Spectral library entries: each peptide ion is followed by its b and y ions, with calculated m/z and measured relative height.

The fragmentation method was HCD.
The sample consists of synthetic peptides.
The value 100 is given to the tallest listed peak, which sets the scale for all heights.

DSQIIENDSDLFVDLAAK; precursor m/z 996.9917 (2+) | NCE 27
<pre>
147.113 (6) <y1+>
203.066 (5) <b2+>
218.150 (12) <y2+>
289.187 (16) <y3+>
331.125 (79) <b3+>
402.271 (12) <y4+>
444.209 (100) <b4+>
517.298 (24) <y5+>
557.293 (26) <b5+>
616.366 (14) <y6+>
686.336 (10) <b6+>
763.435 (14) <y7+>
831.933 (3) <y15++>
876.519 (10) <y8+>
991.546 (8) <y9+>
1078.578 (22) <y10+>
1117.464 (4) <b10+>
1193.605 (19) <y11+>
1230.548 (4) <b11+>
1307.648 (46) <y12+>
1436.690 (79) <y13+>
1549.774 (62) <y14+>
1662.859 (10) <y15+>
</pre>

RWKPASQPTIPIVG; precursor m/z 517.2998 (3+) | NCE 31
<pre>
175.108 (41) <y2+>
385.245 (4) <y4+>
427.735 (4) <b7++>
471.283 (5) <b3+>
526.785 (22) <b9++>
583.327 (100) <b10++>
631.854 (35) <b11++>
688.396 (27) <b12++>
854.463 (6) <b7+>
1165.648 (8) <b10+>
</pre>

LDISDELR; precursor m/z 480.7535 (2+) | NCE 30
<pre>
175.119 (25) <y1+>
229.118 (49) <b2+>
288.203 (20) <y2+>
342.202 (2) <b3+>
366.698 (7) <y6++>
417.246 (18) <y3+>
429.234 (3) <b4+>
532.273 (28) <y4+>
619.305 (100) <y5+>
732.389 (91) <y6+>
847.416 (75) <y7+>
</pre>

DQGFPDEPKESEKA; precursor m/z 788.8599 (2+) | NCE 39
<pre>
218.150 (13) <y2+>
244.093 (99) <b2+>
301.114 (100) <b3+>
347.193 (1) <y3+>
434.225 (7) <y4+>
563.267 (5) <y5+>
565.272 (4) <y10++>
691.362 (4) <y6+>
788.415 (33) <y7+>
917.457 (5) <y8+>
1032.484 (3) <y9+>
1129.537 (17) <y10+>
1333.627 (1) <y12+>
</pre>